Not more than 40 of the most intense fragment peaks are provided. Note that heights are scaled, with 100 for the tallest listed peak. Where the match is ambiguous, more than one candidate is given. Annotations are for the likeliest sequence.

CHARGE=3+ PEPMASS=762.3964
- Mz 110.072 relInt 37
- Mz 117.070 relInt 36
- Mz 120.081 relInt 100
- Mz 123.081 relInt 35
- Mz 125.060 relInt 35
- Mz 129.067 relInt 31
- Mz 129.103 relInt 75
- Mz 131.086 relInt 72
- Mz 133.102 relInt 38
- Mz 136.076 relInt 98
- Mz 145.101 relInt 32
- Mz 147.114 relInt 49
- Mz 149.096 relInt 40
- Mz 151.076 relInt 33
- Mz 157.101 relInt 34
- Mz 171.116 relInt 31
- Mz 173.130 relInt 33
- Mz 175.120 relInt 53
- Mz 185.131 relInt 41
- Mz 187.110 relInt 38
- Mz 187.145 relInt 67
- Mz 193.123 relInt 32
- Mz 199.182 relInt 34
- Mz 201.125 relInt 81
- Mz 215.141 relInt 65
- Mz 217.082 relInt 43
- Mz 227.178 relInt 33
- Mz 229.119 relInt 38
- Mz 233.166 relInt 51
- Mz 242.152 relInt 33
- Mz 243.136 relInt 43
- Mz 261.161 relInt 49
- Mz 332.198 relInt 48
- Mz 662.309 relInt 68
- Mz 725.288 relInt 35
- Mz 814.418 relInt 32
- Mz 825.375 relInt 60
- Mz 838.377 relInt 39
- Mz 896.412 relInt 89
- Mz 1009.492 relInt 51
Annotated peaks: 120.081 (immonium F), 129.103 (y1-H2O), 136.076 (immonium Y), 147.114 (y1), 233.166 (a2), 261.161 (b2), 332.198 (b3), 662.309 (y6), 825.375 (y7), 896.412 (y8), 1009.492 (y9)
Peptide: FLAITTDC(cam)LQLLAYGNQESK (moderate); FLAITTDC(cam)LQILAYGNQESK (very weak)
Neutral mass: 2284.167 Da

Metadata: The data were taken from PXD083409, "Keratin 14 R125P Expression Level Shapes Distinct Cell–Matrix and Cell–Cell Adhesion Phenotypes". The analysed material came from Homo sapiens. Conditions of this sample: material: integrin adhesion complexes from keratinocytes; time: 72 h culture; extract: DTBP-crosslinked integrin adhesion complex isolation, in-gel trypsin digestion. Digestion of the proteins employed trypsin. Instrument: Q Exactive HF.